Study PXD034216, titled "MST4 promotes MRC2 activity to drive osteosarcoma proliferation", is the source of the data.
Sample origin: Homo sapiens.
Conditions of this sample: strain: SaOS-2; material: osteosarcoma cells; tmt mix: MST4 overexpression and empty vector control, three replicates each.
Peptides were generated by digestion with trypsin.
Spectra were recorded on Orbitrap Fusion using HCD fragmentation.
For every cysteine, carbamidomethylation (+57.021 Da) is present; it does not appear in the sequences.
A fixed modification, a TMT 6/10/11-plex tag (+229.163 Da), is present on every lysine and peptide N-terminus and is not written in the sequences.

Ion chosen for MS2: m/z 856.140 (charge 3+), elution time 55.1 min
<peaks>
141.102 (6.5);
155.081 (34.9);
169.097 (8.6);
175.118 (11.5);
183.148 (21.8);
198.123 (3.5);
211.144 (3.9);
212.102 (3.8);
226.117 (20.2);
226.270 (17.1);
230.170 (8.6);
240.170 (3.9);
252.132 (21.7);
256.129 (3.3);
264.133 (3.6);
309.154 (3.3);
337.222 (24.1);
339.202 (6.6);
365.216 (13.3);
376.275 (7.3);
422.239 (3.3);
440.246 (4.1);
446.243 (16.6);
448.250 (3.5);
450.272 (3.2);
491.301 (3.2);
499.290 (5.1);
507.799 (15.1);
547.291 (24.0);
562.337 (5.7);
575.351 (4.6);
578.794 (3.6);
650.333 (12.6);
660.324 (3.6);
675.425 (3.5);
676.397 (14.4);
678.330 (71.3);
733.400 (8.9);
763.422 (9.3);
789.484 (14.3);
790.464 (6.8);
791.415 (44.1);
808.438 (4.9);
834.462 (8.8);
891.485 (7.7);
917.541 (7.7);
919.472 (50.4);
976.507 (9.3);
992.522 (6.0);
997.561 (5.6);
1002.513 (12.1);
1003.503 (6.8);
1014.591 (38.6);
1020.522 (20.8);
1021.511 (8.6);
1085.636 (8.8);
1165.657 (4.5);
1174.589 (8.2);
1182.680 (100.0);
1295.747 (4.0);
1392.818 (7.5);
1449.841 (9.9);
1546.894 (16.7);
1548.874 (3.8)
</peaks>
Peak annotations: 141.102 int. PA-CO, 155.081 int. PG, 169.097 int. PA, 175.118 y1, 183.148 int. PL-CO, 198.123 int. PQ-CO, 211.144 int. PL, 226.117 int. PQ, 230.170 tag ion, 252.132 int. PGP, 256.129 int. TPG, 339.202 int. PQL, 365.216 int. PGPL, 440.246 int. IQTP, 446.243 b2, 450.272 y8-H2O^2, 499.290 y9-NH3^2, 507.799 y9^2, 547.291 b3, 575.351 y5, 650.333 a4, 660.324 b4-H2O, 676.397 y6, 678.330 b4, 763.422 a5, 789.484 y7, 791.415 b5, 917.541 y8, 919.472 b6, 992.522 a7, 997.561 y9-NH3, 1002.513 b7-H2O, 1003.503 b7-NH3, 1014.591 y9, 1020.522 b7, 1085.636 y10, 1165.657 y11-NH3, 1174.589 b9, 1182.680 y11, 1392.818 y13, 1449.841 y14, 1546.894 y15
Rank 1: TDTMIQTPGPLPAPQLTSTVLR, very high
Elemental formula: C110[13C]4H193N28[15N]O35S; Calculated mass: 2565.4039 Da; From protein: Cohesin subunit SA-1 (STAG1, Q8WVM7); Protein's organism: Homo sapiens; Order not fixed by the main ion series: T1-D2, P10-L11, S18-L21